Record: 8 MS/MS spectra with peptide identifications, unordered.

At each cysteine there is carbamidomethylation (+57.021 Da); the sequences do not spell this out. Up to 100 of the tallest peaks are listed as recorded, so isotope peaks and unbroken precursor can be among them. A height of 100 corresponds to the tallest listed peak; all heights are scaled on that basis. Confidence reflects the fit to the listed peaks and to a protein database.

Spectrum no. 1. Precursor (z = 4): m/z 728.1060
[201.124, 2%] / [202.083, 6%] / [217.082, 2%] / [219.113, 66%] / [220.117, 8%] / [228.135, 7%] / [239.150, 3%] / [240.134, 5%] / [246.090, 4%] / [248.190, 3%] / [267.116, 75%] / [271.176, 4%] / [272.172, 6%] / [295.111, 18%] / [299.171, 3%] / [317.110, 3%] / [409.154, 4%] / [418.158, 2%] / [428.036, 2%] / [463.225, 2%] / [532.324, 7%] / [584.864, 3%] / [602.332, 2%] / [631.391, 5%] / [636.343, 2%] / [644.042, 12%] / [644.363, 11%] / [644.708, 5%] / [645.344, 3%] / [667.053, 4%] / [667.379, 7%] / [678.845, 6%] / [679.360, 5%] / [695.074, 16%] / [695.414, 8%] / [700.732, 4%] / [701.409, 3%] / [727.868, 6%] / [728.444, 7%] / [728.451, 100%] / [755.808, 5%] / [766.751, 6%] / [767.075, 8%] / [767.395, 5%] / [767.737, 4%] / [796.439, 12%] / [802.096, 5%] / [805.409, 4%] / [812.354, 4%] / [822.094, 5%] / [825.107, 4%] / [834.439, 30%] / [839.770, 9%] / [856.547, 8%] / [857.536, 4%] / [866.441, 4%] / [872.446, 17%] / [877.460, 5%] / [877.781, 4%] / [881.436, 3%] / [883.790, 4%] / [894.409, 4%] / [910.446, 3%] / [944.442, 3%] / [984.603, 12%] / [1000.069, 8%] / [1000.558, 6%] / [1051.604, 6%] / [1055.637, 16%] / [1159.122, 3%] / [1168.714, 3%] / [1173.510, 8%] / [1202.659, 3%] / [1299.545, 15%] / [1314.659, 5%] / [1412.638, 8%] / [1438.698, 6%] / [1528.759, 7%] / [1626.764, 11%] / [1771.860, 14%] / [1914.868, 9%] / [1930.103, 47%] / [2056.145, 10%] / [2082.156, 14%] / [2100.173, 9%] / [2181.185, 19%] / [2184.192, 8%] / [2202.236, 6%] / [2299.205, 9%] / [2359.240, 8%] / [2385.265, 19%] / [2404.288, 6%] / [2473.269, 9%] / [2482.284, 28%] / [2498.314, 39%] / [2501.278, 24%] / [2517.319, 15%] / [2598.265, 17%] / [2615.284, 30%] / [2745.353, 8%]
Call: YMNSDTTS(+79.97)PELREHLAQKPVFLPR
Confidence: high
Lower-ranked matches: none
Modifications: phosphorylation on S8; Protein: Paired amphipathic helix protein Sin3a (SIN3A, Q96ST3); Measured neutral mass: 2908.395 Da; Order not shown by the fragments: Y1-M2, T6-S8, P9-H14, K18-P19, F21-L22, P23-R24
Assignments: internal-NS at 202.083, internal-DT at 217.082, internal-MN at 246.090, a2 at 267.116, y2 at 272.172, b2 at 295.111, internal-NSD at 317.110, b3 at 409.154, internal-NSDT at 418.158, y4 at 532.324, y10 2+ at 584.864, y5 at 631.391, y16 3+ at 644.042, y19 3+ at 767.075, y20 3+ at 805.409, y21 3+ at 834.439, y7 at 856.547, y22 3+ at 872.446, y8 at 984.603, y17-H3PO4 2+ at 1000.069, y9 at 1055.637, y10 at 1168.714, y16 at 1930.103, y18-H3PO4 at 2100.173, y19 at 2299.205, y21 at 2501.278, y22-H3PO4 at 2517.319, y22-NH3 at 2598.265, y22 at 2615.284

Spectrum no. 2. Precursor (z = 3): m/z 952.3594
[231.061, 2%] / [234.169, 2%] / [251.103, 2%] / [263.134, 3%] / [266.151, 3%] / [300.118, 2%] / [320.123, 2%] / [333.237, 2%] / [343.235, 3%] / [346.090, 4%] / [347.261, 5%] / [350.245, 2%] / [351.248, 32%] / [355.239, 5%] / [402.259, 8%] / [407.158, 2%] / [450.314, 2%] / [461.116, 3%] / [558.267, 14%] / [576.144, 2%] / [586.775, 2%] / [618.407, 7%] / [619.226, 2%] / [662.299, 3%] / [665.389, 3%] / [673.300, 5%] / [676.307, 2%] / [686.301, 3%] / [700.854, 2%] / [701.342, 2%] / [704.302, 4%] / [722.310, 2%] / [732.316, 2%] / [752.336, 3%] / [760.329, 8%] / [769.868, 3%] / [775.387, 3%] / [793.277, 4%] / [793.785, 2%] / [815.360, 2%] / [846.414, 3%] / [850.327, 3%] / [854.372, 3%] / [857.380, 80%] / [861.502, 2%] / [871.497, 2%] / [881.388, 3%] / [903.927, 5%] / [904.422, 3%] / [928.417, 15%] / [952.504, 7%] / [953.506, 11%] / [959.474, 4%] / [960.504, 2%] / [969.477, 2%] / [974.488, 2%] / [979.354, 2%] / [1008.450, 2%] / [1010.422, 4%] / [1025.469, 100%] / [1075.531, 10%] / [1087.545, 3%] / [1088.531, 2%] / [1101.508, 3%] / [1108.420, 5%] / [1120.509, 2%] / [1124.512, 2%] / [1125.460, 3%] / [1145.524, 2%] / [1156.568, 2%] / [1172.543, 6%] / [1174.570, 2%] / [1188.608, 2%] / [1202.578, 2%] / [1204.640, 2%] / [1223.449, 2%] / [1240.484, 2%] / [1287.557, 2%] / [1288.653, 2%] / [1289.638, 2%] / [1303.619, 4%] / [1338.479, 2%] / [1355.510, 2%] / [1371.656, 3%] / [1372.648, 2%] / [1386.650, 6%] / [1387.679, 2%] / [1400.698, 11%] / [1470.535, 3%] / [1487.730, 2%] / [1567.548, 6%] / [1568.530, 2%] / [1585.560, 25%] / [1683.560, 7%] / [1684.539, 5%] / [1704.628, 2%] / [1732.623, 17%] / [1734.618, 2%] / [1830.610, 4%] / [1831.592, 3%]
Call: SYS(+79.97)RFEEEDDDDDFPAPSDGYYR
Confidence: high
Lower-ranked matches: S(+79.97)YSRFEEEDDDDDFPAPSDGYYR, very low
Modifications: phosphorylation on S3; Protein: Synaptic vesicle glycoprotein 2A (SV2A, Q7L0J3); Measured neutral mass: 2854.056 Da; Order not shown by the fragments: S1-Y2, S3-E6, G20-R23
Assignments, taking the likeliest candidate: internal-DD at 231.061, b2 at 251.103, internal-PAP at 266.151, internal-PSD at 300.118, b3-H3PO4 at 320.123, internal-DDD at 346.090, internal-DDDD at 461.116, y4 at 558.267, y10 2+ at 586.775, y5 at 673.300, b6-H3PO4 at 752.336, y6 at 760.329, b13-H3PO4 2+ at 793.277, b13-H3PO4 2+ M+1 at 793.785, b6 at 850.327, y7 at 857.380, b7-H3PO4 at 881.388, y8 at 928.417, b7 at 979.354, y9-NH3 at 1008.450, b8-H3PO4 at 1010.422, y9 at 1025.469, b8 at 1108.420, b9-H3PO4 at 1125.460, y10 at 1172.543, b9 at 1223.449, b10-H3PO4 at 1240.484, y11 at 1287.557, b10 at 1338.479, b11-H3PO4 at 1355.510, b12-H3PO4 at 1470.535, b12 at 1568.530, b13-H3PO4 at 1585.560, b13 at 1683.560, b14-H3PO4 at 1732.623, b14 at 1830.610

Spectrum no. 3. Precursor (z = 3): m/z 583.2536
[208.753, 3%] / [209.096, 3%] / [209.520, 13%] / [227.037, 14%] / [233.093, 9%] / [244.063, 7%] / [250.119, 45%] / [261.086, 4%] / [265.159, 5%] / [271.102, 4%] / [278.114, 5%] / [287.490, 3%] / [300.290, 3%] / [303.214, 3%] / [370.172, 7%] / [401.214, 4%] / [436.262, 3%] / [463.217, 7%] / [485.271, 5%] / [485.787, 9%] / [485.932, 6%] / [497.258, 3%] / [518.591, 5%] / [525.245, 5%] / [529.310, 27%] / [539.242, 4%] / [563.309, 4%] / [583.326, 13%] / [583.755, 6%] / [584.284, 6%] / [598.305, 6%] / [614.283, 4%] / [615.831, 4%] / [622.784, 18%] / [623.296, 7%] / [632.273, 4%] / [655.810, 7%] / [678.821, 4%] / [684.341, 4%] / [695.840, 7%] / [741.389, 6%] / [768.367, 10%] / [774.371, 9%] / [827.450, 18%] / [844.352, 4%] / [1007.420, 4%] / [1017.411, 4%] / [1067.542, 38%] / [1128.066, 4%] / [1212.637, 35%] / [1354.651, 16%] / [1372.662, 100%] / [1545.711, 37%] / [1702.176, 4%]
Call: NYCSLRDET(+79.97)PERK
Confidence: high
Lower-ranked matches: none
Modifications: phosphorylation on T9; Protein: Msx2-interacting protein (SPEN, Q96T58); Measured neutral mass: 1746.739 Da; Order not shown by the fragments: N1-Y2, S4-T9, P10-E11, R12-K13
Assignments: a2 at 250.119, b2-NH3 at 261.086, y4 2+ at 265.159, b2 at 278.114, y2 at 303.214, y4 at 529.310, y9-H3PO4 2+ at 563.309, y10 2+ at 655.810, y6-H3PO4 at 741.389, y12-H3PO4 2+ at 768.367, y10-H3PO4 at 1212.637, y11-H3PO4 at 1372.662

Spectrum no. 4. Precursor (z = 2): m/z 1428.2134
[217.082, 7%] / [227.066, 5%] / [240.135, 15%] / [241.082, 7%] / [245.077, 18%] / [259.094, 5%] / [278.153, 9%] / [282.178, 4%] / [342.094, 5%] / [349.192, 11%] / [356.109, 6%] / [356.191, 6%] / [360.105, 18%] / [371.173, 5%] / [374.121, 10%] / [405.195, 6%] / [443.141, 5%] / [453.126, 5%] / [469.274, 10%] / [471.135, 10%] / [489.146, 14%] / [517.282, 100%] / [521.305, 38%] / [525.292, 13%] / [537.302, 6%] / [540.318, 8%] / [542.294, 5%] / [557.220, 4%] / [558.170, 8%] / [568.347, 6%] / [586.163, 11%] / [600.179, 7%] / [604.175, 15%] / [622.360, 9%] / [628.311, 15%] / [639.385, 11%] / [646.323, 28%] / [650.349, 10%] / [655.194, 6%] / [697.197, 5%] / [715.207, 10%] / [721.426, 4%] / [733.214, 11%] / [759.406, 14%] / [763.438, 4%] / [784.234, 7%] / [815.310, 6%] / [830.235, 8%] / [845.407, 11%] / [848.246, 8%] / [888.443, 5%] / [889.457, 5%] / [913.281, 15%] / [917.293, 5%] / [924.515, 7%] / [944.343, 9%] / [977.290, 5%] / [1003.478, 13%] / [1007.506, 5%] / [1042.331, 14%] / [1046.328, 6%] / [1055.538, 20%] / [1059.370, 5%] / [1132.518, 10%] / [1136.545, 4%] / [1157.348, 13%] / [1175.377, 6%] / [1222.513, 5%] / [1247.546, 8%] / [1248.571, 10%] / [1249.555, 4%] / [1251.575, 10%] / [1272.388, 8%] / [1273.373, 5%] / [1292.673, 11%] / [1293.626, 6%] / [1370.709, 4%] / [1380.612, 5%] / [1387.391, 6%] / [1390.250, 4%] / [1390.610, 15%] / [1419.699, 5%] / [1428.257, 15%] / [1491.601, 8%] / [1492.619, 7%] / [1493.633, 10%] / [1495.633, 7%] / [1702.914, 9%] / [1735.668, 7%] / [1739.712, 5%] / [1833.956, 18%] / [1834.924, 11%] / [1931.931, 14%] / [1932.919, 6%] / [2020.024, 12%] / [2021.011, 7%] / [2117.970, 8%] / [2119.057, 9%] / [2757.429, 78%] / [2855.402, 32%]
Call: VAVNALAVGEPGTASKPAS(+79.97)PIGGPTQEEK
Confidence: high
Lower-ranked matches: none
Modifications: phosphorylation on S19; Protein: E1A-binding protein p400 (EP400, Q96L91); Measured neutral mass: 2854.412 Da; Order not shown by the fragments: V1-V3, N4-L6, G9-E10, P11-K16, P17-A18, P20-I21, G22-Q26, E27-K29
Assignments: y3 at 405.195, b6 at 568.347, b7-NH3 at 622.360, b7 at 639.385, b8-NH3 at 721.426, y8 at 845.407, b10 at 924.515, y10 at 1055.538, y11 at 1222.513, y13-H3PO4 at 1292.673, y26 2+ at 1293.626, y13 at 1390.610, p-NH3 2+ at 1419.699, b19-H3PO4 at 1702.914, y19-H3PO4 at 1833.956, y19 at 1931.931, y19 M+1 at 1932.919, y21-H3PO4 at 2020.024, y21-H3PO4 M+1 at 2021.011, y21 at 2117.970, y22-H3PO4 at 2119.057, p at 2855.402

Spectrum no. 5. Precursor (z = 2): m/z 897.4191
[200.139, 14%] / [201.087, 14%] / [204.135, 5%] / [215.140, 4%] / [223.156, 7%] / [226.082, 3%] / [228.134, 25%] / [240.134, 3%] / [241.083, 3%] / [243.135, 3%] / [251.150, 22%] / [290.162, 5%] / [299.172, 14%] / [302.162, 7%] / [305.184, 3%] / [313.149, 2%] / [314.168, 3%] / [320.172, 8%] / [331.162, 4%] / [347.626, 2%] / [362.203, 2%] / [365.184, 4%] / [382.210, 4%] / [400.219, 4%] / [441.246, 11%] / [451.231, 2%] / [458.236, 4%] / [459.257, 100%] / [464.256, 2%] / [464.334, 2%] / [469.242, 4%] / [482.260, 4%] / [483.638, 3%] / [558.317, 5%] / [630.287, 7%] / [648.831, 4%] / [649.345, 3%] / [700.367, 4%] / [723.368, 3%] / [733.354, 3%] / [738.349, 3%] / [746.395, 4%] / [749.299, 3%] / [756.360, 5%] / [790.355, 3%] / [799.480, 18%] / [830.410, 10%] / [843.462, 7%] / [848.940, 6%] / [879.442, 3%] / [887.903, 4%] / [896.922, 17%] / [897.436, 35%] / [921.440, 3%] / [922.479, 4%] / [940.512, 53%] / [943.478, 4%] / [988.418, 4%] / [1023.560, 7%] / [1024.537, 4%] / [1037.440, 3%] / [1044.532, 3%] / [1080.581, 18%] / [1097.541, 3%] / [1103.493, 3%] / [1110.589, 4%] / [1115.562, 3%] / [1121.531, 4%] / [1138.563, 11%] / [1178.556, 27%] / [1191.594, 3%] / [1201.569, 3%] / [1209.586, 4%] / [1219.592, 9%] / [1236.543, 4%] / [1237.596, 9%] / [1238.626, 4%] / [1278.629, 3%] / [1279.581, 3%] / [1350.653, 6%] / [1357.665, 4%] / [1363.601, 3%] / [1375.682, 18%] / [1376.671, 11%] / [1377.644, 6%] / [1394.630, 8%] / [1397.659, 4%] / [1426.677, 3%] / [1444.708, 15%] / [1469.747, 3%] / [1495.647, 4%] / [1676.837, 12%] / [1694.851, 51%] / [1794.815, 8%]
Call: NLATSADT(+79.97)PPSTVPGTGK
Confidence: very high
Lower-ranked matches: none
Modifications: phosphorylation on T8; Protein: Serine/threonine-protein kinase SMG1 (SMG1, Q96Q15); Measured neutral mass: 1792.824 Da; Order not shown by the fragments: N1-L2, S5-A6, S11-T12, G17-K18
Assignments: a2 at 200.139, y2 at 204.135, b2 at 228.134, b3 at 299.172, y3 at 305.184, internal-PGTG at 313.149, internal-ATSA at 331.162, y4 at 362.203, b4-H2O at 382.210, b4 at 400.219, y5-H2O at 441.246, y5 at 459.257, b5-H2O at 469.242, internal-PPSTV at 482.260, y6 at 558.317, y14-H3PO4 2+ at 648.831, y8 at 746.395, b8-H3PO4 at 756.360, y9 at 843.462, y10 at 940.512, y11-H3PO4 at 1023.560, y11-H2O at 1103.493, y11 at 1121.531, y12-H3PO4 at 1138.563, y12 at 1236.543, b13-H3PO4 at 1237.596, y14 at 1394.630, y15 at 1495.647

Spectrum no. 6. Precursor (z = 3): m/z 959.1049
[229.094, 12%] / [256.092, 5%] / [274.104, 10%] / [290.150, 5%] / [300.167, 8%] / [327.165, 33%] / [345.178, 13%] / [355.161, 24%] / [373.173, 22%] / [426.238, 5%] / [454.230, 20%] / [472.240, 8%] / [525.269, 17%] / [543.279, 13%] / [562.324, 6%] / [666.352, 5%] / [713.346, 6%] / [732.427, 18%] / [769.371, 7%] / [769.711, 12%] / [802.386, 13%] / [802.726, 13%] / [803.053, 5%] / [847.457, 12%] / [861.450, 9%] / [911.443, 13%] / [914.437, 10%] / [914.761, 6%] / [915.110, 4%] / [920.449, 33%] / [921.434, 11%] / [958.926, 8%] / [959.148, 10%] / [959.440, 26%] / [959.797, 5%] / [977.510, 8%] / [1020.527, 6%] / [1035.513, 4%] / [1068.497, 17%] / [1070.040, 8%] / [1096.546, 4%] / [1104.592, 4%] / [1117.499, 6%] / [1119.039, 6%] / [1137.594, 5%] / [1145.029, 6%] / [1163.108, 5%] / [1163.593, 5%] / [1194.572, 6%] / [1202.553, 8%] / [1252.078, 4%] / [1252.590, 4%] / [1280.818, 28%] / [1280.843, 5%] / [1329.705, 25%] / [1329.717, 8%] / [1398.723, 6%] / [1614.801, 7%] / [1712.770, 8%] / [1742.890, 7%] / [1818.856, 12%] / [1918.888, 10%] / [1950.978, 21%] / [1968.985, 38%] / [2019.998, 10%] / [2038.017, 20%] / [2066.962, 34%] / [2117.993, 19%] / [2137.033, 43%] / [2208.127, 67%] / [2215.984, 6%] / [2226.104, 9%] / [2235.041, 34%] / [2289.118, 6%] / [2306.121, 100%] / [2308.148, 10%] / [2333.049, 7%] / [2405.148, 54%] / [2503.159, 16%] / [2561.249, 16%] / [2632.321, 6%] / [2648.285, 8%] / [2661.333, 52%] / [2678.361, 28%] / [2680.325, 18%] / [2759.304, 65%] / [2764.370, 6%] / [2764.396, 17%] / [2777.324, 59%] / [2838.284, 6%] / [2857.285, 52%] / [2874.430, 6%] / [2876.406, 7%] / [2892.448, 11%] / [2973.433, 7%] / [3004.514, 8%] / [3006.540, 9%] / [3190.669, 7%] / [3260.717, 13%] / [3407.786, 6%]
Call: ESGVVAVS(+79.97)PEKSES(+79.97)PQKEDGLSSQLK
Confidence: high
Lower-ranked matches: none
Modifications: phosphorylation on S8 and phosphorylation on S14; Protein: Msx2-interacting protein (SPEN, Q96T58); Measured neutral mass: 2874.293 Da; Order not shown by the fragments: E1-G3, P9-K11, S12-S14, P15-Q16, K17-E18, G20-L21, S22-K26
Assignments: b3-H2O at 256.092, b3 at 274.104, a4 at 345.178, b4-H2O at 355.161, b4 at 373.173, b5-H2O at 454.230, b5 at 472.240, b6-H2O at 525.269, b6 at 543.279, y5 at 562.324, y7 at 732.427, y8 at 847.457, y19-H3PO4 2+ at 1068.497, y10 at 1104.592, y19 2+ at 1117.499, y21 2+ at 1202.553, y22 2+ at 1252.078, y22 2+ M+1 at 1252.590, y12 at 1329.705, y13-H3PO4 at 1398.723, y15-H3PO4 at 1614.801, y15 at 1712.770, y16-H3PO4 at 1742.890, y18-H3PO4 at 1968.985, y18 at 2066.962, b21-H3PO4 at 2215.984, y20-H3PO4 at 2235.041, y21-H3PO4 at 2306.121, y20 at 2333.049, y22-H3PO4 at 2405.148, y22 at 2503.159, y24-H3PO4 at 2561.249, y25-H3PO4 at 2648.285

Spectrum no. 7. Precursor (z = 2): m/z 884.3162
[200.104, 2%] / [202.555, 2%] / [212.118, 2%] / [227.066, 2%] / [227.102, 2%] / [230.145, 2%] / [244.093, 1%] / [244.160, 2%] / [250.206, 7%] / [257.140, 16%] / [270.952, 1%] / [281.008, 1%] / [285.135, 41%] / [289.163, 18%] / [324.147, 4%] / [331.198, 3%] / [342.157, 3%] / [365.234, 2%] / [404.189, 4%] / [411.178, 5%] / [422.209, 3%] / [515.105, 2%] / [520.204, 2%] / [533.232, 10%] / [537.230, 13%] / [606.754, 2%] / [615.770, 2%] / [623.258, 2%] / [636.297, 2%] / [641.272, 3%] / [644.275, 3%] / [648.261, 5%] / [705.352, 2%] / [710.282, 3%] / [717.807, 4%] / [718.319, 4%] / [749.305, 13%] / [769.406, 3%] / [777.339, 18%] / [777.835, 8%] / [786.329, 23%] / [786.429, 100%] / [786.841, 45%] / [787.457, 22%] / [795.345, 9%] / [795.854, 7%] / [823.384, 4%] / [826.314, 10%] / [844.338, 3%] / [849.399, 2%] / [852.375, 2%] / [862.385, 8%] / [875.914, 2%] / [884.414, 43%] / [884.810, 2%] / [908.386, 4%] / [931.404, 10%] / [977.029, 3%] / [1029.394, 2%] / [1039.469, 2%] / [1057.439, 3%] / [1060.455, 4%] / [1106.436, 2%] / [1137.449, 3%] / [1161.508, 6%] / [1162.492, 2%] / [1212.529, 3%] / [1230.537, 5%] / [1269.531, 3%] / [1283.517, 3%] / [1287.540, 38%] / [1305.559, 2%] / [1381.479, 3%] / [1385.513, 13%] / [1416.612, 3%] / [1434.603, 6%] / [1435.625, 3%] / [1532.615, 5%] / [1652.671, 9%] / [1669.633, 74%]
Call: HFGS(+79.97)TES(+79.97)ITDEDGGR
Confidence: very high
Lower-ranked matches: none
Modifications: phosphorylation on S4 and phosphorylation on S7; Protein: Microtubule-associated serine/threonine-protein kinase 1 (MAST1, Q9Y2H9); Measured neutral mass: 1766.618 Da; Order not shown by the fragments: H1-F2, S4-E6, G13-R15
Assignments: a2 at 257.140, b2 at 285.135, y3 at 289.163, b3-H2O at 324.147, b3 at 342.157, y4 at 404.189, b4-H3PO4 at 411.178, y5 at 533.232, b6-H3PO4 at 641.272, y6 at 648.261, y7 at 749.305, y8 at 862.385, y9 at 1029.394, y10-H3PO4 at 1060.455, y11-H3PO4 at 1161.508, y13-H3PO4 at 1385.513

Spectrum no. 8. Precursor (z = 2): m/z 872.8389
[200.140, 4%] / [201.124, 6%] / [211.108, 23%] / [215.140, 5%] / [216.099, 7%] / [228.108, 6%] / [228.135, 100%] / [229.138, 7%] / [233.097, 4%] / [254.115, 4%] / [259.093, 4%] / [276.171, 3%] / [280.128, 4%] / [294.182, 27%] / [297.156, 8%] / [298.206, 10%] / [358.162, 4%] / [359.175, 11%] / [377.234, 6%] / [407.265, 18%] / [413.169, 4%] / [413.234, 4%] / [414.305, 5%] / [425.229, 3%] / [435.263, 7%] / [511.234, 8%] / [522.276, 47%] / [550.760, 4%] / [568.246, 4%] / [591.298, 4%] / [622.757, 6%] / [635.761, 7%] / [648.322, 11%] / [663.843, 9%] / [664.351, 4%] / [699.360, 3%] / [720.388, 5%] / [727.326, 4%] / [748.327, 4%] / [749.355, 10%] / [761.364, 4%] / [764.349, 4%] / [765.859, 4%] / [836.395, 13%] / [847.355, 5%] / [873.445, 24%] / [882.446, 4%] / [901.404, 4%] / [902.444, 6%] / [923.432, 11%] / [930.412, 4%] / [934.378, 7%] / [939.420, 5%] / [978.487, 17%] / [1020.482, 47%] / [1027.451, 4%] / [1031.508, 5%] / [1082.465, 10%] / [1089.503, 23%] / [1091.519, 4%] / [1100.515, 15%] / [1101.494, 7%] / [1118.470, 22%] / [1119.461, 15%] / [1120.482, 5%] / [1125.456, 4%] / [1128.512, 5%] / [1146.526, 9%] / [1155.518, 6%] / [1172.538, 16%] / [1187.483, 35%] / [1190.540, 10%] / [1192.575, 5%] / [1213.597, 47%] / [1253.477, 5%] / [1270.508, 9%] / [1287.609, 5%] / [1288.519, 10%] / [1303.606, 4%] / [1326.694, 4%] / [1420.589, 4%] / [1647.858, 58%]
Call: VQMTS(+79.97)PSSTGS(+79.97)PMFK
Confidence: very high
Lower-ranked matches: none
Modifications: phosphorylation on S5 and phosphorylation on S11; Protein: Nuclear pore complex protein Nup153 (NUP153, P49790); Measured neutral mass: 1743.663 Da; Order not shown by the fragments: V1-Q2, T4-S5, P6-S7, T9-S11, F14-K15
Assignments: a2 at 200.140, b2-NH3 at 211.108, b2 at 228.135, b2 M+1 at 229.138, internal-MT at 233.097, y2-H2O at 276.171, y2 at 294.182, b3 at 359.175, y3 at 425.229, y4 at 522.276, y5-H3PO4 at 591.298, y6-H3PO4 at 648.322, y8-H3PO4 at 836.395, y7 at 847.355, b9-H3PO4 at 901.404, y9-H3PO4 at 923.432, y8 at 934.378, y10-H3PO4 at 1020.482, y10 at 1118.470, y11-H3PO4 at 1187.483, y12-H3PO4 at 1288.519

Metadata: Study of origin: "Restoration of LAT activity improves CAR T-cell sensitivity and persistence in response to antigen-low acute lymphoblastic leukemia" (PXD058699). Organism(s): Homo sapiens. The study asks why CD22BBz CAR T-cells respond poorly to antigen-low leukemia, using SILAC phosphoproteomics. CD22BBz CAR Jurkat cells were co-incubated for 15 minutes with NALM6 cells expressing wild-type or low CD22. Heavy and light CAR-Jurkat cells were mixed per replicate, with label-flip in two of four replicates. The proteins had been digested by trypsin. Instrument = Q Exactive HF-X. Charge deconvolution was applied to those fragments whose charge was readable.